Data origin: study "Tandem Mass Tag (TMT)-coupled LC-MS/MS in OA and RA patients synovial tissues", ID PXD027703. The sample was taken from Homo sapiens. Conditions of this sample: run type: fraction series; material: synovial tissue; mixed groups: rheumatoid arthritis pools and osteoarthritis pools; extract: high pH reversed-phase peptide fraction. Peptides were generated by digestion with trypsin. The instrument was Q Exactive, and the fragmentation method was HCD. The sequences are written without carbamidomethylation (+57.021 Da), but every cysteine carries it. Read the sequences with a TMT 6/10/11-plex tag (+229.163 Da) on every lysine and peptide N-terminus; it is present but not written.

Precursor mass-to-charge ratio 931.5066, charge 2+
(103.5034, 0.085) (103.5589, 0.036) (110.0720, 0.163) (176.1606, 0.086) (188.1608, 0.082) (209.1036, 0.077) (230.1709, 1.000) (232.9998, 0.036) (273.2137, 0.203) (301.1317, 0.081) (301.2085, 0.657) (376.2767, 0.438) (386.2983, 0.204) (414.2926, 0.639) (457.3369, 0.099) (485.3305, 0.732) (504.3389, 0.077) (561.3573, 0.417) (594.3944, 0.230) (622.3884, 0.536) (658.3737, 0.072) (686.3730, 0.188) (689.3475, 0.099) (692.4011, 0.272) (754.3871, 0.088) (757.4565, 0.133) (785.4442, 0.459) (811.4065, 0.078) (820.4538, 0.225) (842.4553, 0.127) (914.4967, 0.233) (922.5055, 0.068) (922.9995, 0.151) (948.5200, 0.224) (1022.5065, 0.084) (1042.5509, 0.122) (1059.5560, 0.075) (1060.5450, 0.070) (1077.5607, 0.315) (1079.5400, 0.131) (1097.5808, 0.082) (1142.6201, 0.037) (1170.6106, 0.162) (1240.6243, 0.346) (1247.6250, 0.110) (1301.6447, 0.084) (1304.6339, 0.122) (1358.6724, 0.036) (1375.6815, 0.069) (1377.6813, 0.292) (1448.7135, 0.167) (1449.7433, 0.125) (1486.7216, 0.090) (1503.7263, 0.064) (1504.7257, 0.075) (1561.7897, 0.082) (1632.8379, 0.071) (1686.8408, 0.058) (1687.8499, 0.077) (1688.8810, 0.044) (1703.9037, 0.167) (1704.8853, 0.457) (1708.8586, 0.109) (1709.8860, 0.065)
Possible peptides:
1) AIAHYEQQMGQK (99%)
Modified residues: only the fixed ones; Formula: C76[13C]8H134N20[15N]2O23S; Share of listed intensity explained: 77%; Backbone bonds with an ion: 11 of 11
Peak assignments:
(103.5034, 0.085)[?] (103.5589, 0.036)[?] (110.0720, 0.163)[imm H] (176.1606, 0.086)[?] (188.1608, 0.082)[?] (209.1036, 0.077)[AH internal] (230.1709, 1.000)[cleaved tag] (232.9998, 0.036)[?] (273.2137, 0.203)[a(1)] (301.1317, 0.081)[HY internal] (301.2085, 0.657)[b(1)] (376.2767, 0.438)[y(1)] (386.2983, 0.204)[a(2)] (414.2926, 0.639)[b(2)] (457.3369, 0.099)[a(3)] (485.3305, 0.732)[b(3)] (504.3389, 0.077)[y(2)] (561.3573, 0.417)[y(3)] (594.3944, 0.230)[a(4)] (622.3884, 0.536)[b(4)] (658.3737, 0.072)[?] (686.3730, 0.188)[?] (689.3475, 0.099)[y(9) 2+] (692.4011, 0.272)[y(4)] (754.3871, 0.088)[?] (757.4565, 0.133)[a(5)] (785.4442, 0.459)[b(5)] (811.4065, 0.078)[?] (820.4538, 0.225)[y(5)] (842.4553, 0.127)[?] (914.4967, 0.233)[b(6)] (922.5055, 0.068)[precursor-H2O 2+] (922.9995, 0.151)[precursor-NH3 2+] (948.5200, 0.224)[y(6)] (1022.5065, 0.084)[?] (1042.5509, 0.122)[b(7)] (1059.5560, 0.075)[y(7)-H2O] (1060.5450, 0.070)[y(7)-NH3] (1077.5607, 0.315)[y(7)] (1079.5400, 0.131)[?] (1097.5808, 0.082)[?] (1142.6201, 0.037)[a(8)] (1170.6106, 0.162)[b(8)] (1240.6243, 0.346)[y(8)] (1247.6250, 0.110)[?] (1301.6447, 0.084)[b(9)] (1304.6339, 0.122)[?] (1358.6724, 0.036)[b(10)] (1375.6815, 0.069)[?] (1377.6813, 0.292)[y(9)] (1448.7135, 0.167)[y(10)] (1449.7433, 0.125)[?] (1486.7216, 0.090)[b(11)] (1503.7263, 0.064)[?] (1504.7257, 0.075)[?] (1561.7897, 0.082)[y(11)] (1632.8379, 0.071)[?] (1686.8408, 0.058)[?] (1687.8499, 0.077)[?] (1688.8810, 0.044)[?] (1703.9037, 0.167)[?] (1704.8853, 0.457)[?] (1708.8586, 0.109)[?] (1709.8860, 0.065)[?]